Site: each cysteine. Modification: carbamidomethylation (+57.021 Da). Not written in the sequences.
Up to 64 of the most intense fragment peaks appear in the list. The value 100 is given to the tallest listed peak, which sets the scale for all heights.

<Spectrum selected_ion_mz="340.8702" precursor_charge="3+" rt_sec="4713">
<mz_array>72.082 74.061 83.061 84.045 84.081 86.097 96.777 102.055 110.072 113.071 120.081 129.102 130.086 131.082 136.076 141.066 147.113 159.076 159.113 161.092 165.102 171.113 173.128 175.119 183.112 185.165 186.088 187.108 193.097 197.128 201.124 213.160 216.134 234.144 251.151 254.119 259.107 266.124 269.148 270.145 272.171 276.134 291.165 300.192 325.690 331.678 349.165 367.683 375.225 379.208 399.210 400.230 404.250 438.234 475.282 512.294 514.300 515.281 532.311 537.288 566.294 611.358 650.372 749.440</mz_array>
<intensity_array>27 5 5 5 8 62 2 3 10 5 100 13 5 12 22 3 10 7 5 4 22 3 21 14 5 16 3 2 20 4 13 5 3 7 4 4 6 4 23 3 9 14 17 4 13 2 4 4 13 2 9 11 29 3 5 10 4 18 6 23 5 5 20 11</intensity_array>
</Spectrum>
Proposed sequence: ASIVLHQPR
Confidence: very high
Modifications: none
Formula: C45H77N15O12
Error: +1.1 ppm
Share of listed intensity explained: 34%
Cleavages seen: 7 of 8
Precursor neutral mass: 1019.589 Da
Cleavage: one end was not made by the enzyme
Ions assigned: 86.10 L/I immonium, 72.08 V immonium, 537.29 y4, 269.15 y4^2+, 650.37 y5, 175.12 y1, 325.69 y5^2+, 131.08 a2, 400.23 y3, 110.07 H immonium, 272.17 y2, 159.08 b2, 475.28 y8^2+, 84.05 Q-17 immonium, 300.19 internal SIV, 141.07 b2-18, 379.21 internal LHQ

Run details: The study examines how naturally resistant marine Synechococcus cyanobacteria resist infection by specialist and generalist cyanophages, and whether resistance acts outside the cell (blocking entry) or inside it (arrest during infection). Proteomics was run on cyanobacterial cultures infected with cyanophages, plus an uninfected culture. Cleavage enzyme: trypsin. Instrument = Q Exactive; fragmentation = HCD.